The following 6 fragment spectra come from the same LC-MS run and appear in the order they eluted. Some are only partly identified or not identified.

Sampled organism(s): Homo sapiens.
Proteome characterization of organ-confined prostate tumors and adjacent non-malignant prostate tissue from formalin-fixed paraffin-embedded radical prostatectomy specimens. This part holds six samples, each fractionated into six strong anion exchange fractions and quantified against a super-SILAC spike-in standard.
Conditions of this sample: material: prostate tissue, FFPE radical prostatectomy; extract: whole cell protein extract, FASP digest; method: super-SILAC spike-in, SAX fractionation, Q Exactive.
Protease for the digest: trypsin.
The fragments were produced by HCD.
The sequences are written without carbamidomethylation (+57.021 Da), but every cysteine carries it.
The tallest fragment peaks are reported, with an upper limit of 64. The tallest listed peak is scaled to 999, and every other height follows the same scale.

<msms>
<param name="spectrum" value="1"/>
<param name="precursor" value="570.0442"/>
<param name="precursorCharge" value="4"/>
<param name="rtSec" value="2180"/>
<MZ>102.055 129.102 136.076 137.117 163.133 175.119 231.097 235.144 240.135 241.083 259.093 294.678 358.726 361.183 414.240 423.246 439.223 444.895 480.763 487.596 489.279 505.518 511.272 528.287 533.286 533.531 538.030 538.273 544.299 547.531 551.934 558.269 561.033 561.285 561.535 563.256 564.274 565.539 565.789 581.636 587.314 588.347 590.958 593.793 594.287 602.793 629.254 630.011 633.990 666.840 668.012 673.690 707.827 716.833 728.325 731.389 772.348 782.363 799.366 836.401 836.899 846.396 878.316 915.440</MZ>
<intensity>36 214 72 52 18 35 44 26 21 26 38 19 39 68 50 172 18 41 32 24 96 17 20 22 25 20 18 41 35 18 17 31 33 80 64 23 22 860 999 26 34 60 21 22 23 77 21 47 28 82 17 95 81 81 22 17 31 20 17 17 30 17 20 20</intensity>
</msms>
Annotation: y1 +R 175.119, y3 +GE 361.183, y4 +K 489.279, y5 +V 588.347, y5++ 294.678, y6++ +K 358.726, y7++ +E 423.246, y8++ +D 480.763, y9++ +D 538.273, y10++ +E 602.793, y11++ +K 666.840, y11+++ 444.895, y12+++ +K 487.596, y13+++ +A 511.272, y14+++ +V 544.299, y15+++ +E 587.314, y16+++ +K 630.011, y17+++ +M 673.690, y17++++ 505.518, b2 +EE 259.093, b12++ 716.833, y7-H2O++ 414.240, y10-H2O++ 593.793, y10-NH3++ 594.287, b2-H2O 241.083, b5-H2O 629.254, b6-H2O 728.325, b7-H2O 799.366, b9-H2O++ 528.287, b12-H2O++ 707.827, b13-H2O++ 772.348, b14-H2O++ 836.401, b14-NH3++ 836.899, a1 102.055, a2 231.097, p-H2O++++ 565.539, p-NH3++++ 565.789
First choice: EEMKEVAKKEDDEKVKGER
Confidence: 0.99
Formula: C94H161N27O36S; Mass error: +7.0 ppm; Bond coverage: 16 of 18; Organism: Homo sapiens; Measured neutral mass: 2276.148 Da; Stretches of unproven order: G17-E18

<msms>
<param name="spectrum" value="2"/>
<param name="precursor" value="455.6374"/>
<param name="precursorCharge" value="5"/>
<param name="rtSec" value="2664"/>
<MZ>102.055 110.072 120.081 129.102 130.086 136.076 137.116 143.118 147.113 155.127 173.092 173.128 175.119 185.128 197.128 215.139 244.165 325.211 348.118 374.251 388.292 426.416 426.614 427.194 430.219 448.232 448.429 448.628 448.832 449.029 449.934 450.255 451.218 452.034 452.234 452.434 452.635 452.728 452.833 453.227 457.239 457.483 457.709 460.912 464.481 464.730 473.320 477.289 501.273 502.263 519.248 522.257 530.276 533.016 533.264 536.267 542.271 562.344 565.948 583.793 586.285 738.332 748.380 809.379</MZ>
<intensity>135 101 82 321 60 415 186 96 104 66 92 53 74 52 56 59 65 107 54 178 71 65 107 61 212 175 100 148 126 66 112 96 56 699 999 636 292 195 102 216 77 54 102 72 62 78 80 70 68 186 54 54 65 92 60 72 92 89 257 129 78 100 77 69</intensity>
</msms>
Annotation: y1 +K 147.113, y3 +AR 374.251, y4 +V 473.320, y11+++ 460.912, y12++ +D 748.380, y13+++ +E 542.271, y14+++ +A 565.948, y1-H2O 129.102, y1-NH3 130.086, b4-H2O 448.232, a1 102.055, a2 173.092, p-H2O^5 452.034, p-NH3^5 452.234, immonium H 110.072, immonium Y 136.076, p-NH3^5 13C 452.434, p-NH3^5 13C2 452.635, p-NH3^5 13C3 452.833
First choice: EAKHIAEDSDRKYEEVARK
Confidence: 0.90
Formula: C96H156N30O34; Mass error: +4.7 ppm; Bond coverage: 7 of 18; Organism: Homo sapiens; Measured neutral mass: 2273.151 Da; Stretches of unproven order: E1-I5, S9-E15, A17-R18

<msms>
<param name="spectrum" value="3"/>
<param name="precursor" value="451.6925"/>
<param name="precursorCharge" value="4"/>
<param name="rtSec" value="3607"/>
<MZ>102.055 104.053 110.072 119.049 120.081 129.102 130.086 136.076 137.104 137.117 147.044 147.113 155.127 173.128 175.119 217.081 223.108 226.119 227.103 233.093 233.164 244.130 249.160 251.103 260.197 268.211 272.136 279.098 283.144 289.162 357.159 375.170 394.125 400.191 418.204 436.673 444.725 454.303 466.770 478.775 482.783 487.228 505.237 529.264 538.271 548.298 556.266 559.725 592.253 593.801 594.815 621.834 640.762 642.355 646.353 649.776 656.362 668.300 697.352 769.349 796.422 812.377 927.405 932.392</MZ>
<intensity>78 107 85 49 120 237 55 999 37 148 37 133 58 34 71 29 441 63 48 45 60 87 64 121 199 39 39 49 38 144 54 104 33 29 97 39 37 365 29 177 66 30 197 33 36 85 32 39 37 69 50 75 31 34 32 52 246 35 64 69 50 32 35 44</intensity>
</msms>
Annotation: y1 +R 175.119, y2 +N 289.162, y3 +E 418.204, y4 +S 505.237, y5 +Y 668.300, y6 +T 769.349, y8+++ +HY 357.159, y11++ +N(deam)GG 649.776, b2 +DK 244.130, b3 +M 375.170, b8++ 436.673, y2-NH3 272.136, y3-H2O 400.191, y4-H2O 487.228, b2-H2O 226.119, b2-NH3 227.103, b10-H2O++ 559.725, immonium E 102.055, immonium M 104.053, immonium H 110.072, immonium Y 136.076
First choice: DKMMN(deam)GGHYTYSENR
Confidence: 0.99
Formula: C74H110N22O27S2; Mass error: +3.1 ppm; Bond coverage: 11 of 14; Organism: Homo sapiens; Measured neutral mass: 1802.741 Da; Stretches of unproven order: D1-K2, N5-G7

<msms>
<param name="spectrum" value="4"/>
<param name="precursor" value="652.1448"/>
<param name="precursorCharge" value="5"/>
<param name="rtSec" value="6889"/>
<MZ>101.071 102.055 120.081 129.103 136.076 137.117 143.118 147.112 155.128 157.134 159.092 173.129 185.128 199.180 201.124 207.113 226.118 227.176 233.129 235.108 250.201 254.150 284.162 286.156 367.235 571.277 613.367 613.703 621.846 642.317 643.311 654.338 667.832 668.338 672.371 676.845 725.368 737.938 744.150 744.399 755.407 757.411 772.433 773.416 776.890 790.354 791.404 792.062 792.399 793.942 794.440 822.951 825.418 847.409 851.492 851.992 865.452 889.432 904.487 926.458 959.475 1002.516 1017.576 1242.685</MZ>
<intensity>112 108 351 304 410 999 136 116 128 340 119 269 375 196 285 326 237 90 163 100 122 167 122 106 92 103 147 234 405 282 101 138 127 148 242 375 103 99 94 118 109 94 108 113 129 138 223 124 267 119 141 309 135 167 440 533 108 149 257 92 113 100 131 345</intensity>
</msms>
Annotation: y1 +K 147.112, y6 791.404, y7 +I 904.487, y8 +I 1017.576, y10 +PQ 1242.685, y10++ 621.846, y11++ +T 672.371, y13++ +TV 772.433, y14++ +T 822.951, b2 +IA 185.128, b13++ 676.845, b14++ +P 725.368, y1-H2O 129.103, b13-H2O++ 667.832, b13-NH3++ 668.338, a2 157.134, immonium Q 101.071, immonium E 102.055, immonium Y 136.076, immonium W 159.092
First choice: IAESN(deam)HIKLSGSNPYTTVTPQIINSKWEK
Confidence: 0.45
Runners-up: IAESNHIKLSGSN(deam)PYTTVTPQIINSKWEK (prob. 0.40)
Positional isomers that this scan does not fully resolve.
Organism: Homo sapiens; Measured neutral mass: 3255.688 Da

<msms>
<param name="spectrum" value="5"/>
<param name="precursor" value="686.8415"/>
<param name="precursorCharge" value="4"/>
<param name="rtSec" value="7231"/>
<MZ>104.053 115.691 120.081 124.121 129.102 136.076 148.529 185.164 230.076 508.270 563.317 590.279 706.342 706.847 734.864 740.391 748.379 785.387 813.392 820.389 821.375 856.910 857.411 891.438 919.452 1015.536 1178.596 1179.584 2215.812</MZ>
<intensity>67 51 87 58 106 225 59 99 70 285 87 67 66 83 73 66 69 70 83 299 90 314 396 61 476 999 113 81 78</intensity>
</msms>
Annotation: y6 748.379, y9 +PGI 1015.536, y9++ 508.270, y10 +Y 1178.596, y15++ 813.392, y16++ +S 856.910, b6 706.342, b7 +N 820.389, b8 +V 919.452, y1-H2O 129.102, int. N(deam)N 230.076, immonium M 104.053, immonium Y 136.076, y16++ 13C 857.411
First choice: KDLYAN(deam)NVLSGGTTMYPGIADRMQK
Confidence: 0.80
Runners-up: KDLYANN(deam)VLSGGTTMYPGIADRMQK (prob. 0.10)
Positional isomers that this scan does not fully resolve.
Measured neutral mass: 2743.337 Da

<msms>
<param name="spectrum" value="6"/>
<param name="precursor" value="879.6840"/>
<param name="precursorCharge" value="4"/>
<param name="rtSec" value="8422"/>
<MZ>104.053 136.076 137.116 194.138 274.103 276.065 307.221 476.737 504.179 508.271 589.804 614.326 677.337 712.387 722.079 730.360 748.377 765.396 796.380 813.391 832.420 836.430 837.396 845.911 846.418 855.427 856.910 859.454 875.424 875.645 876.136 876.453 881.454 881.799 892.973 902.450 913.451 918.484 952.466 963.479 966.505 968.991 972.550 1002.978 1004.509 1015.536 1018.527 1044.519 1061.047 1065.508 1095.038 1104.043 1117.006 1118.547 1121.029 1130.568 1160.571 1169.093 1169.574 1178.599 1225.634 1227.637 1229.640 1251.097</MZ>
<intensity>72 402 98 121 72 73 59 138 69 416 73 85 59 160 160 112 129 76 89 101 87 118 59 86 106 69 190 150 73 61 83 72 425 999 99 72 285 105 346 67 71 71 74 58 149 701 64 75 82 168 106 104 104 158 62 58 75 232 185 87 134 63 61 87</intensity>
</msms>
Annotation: y5 677.337, y6 +A 748.377, y8 +GI 918.484, y9 +P 1015.536, y9++ 508.271, y10 +Y 1178.599, y10++ 589.804, y15++ 813.391, y16++ +S 856.910, y17++ +L 913.451, b2 +CD 276.065, b4 +ID 504.179, b13++ 796.380, b14++ +V 845.911, b15++ +L 902.450, b20++ 1104.043, b21++ +M 1169.574, b22++ +Y 1251.097, y6-H2O 730.360, b14-NH3++ 837.396, b19-H2O++ 1044.519, b20-H2O++ 1095.038, p-NH3++++ 875.424, immonium M 104.053, immonium Y 136.076, b14++ 13C 846.418
First choice: CDIDIRKDLYANNVLSGGTTMYPGIADRMQK
Confidence: 0.90
Formula: C149H243N43O49S3; Mass error: +1.8 ppm; Bond coverage: 12 of 30; Measured neutral mass: 3514.707 Da; Stretches of unproven order: C1-D2, I3-D4, I5-N13, G17-T20, G24-I25, D27-K31